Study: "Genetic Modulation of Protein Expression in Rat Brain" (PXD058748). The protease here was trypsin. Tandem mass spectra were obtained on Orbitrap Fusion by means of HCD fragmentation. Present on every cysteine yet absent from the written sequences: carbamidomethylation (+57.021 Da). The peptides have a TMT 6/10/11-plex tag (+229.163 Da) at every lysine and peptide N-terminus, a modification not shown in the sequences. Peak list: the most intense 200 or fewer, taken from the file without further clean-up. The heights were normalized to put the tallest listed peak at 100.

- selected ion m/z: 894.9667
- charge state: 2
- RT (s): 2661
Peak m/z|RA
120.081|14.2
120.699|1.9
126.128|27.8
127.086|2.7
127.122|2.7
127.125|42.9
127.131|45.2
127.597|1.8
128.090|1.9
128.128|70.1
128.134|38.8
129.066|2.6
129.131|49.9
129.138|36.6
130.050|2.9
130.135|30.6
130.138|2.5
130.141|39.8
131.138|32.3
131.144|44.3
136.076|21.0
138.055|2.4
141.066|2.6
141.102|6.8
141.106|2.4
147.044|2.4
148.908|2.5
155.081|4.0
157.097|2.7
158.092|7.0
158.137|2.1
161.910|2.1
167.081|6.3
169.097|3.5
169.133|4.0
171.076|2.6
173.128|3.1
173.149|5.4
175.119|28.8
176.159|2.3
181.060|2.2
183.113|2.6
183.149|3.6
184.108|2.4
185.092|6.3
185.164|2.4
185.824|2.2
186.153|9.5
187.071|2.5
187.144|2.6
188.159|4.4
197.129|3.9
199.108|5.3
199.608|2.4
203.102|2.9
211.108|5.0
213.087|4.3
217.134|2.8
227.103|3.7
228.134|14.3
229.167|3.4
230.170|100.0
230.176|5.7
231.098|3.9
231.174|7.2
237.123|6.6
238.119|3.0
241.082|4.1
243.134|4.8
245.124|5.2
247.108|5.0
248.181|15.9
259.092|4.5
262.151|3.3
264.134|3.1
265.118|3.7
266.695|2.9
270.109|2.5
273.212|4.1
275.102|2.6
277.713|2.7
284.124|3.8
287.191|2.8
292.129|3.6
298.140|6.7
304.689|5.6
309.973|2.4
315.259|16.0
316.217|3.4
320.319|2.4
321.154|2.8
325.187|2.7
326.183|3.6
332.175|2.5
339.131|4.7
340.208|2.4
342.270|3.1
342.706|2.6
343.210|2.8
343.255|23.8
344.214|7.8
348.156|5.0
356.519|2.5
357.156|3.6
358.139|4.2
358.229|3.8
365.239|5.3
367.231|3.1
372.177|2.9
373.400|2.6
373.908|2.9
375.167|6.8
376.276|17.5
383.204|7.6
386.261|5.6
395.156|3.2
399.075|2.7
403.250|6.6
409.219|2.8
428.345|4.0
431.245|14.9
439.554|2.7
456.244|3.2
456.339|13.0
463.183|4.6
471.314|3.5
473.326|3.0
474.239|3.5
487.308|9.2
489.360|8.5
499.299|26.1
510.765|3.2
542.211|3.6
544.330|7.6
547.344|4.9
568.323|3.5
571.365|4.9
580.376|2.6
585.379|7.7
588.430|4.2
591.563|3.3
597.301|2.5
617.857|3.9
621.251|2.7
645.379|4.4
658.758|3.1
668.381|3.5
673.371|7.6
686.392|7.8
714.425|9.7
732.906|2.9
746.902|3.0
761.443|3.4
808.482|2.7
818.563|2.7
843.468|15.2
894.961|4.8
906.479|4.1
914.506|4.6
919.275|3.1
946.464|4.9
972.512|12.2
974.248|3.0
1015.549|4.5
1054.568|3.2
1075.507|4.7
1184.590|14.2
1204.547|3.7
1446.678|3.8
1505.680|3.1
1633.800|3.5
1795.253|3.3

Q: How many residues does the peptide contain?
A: Peptide length = 13 residues.

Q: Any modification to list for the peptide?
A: The answer is no.

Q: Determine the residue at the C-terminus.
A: The residue is arginine (R).

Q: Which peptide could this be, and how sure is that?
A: LLEEEATTYTFSR
Match confidence: high
Competing matches: nothing close

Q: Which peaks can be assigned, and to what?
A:
m/z 120.081: immonium F
m/z 126.128: tag reporter
m/z 127.122: tag reporter
m/z 127.125: tag reporter
m/z 127.131: tag reporter
m/z 128.128: tag reporter
m/z 128.134: tag reporter
m/z 129.131: tag reporter
m/z 129.138: tag reporter
m/z 130.135: tag reporter
m/z 130.138: tag reporter
m/z 130.141: tag reporter
m/z 131.138: tag reporter
m/z 131.144: tag reporter
m/z 136.076: immonium Y
m/z 158.092: y1-17
m/z 175.119: y1
m/z 230.170: whole tag
m/z 231.174: whole tag isotope
m/z 245.124: y2-17
m/z 262.151: y2
m/z 315.259: a1
m/z 343.255: b1
m/z 372.177: int(LEE)
m/z 409.219: y3
m/z 428.345: a2
m/z 456.339: b2
m/z 585.379: b3
m/z 714.425: b4
m/z 843.468: b5
m/z 894.961: prec^2
m/z 914.506: b6
m/z 946.464: y8
m/z 1015.549: b7
m/z 1075.507: y9
m/z 1204.547: y10
m/z 1446.678: y12

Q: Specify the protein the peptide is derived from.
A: Receptor (chemosensory) transporter protein 1 (Rtp1, D4AEN1), residues 207 to 219.

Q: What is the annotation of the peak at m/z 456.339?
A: m/z 456.339 is identified as b2, representing the first 2 residues (LL), charge 1+.

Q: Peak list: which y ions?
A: y1, y2, y3, y8, y9, y10 and y12.